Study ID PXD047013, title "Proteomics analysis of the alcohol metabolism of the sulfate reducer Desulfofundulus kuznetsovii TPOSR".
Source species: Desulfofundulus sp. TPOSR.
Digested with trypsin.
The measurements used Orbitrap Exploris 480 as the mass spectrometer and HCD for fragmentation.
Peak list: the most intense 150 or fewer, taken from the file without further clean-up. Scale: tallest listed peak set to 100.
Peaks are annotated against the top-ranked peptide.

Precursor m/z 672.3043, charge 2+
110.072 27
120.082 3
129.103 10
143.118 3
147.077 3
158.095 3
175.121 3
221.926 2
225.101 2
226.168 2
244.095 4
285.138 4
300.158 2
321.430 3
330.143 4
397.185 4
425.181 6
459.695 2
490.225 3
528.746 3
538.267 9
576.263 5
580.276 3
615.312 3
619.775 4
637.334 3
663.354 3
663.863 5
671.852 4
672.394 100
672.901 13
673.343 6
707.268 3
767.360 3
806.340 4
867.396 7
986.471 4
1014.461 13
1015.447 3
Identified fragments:
ion	m/z
y3	330.143
y6	707.268
y7	806.340
y9²⁺	528.746
b4	425.181
b5	538.267
b6	637.334
b8	867.396
b9	1014.461
b10²⁺	576.263
b11²⁺	619.775
a4	397.185
a9	986.471
int. HS	225.101
int. FH	285.138
imm. H	110.072
imm. F	120.082
Candidate sequences: {"ATDHLVDDFHSS": "99%"}
Mods: none
Formula: C57H82N16O22
Error: +11.2 ppm
Intensity explained: 36%
Bond coverage: 8 of 11
Source protein: Argininosuccinate lyase (argH, A0A1M6E606)
Location: 12-23
Specificity: one end was not made by the enzyme
Stretches of unproven order: A1-D3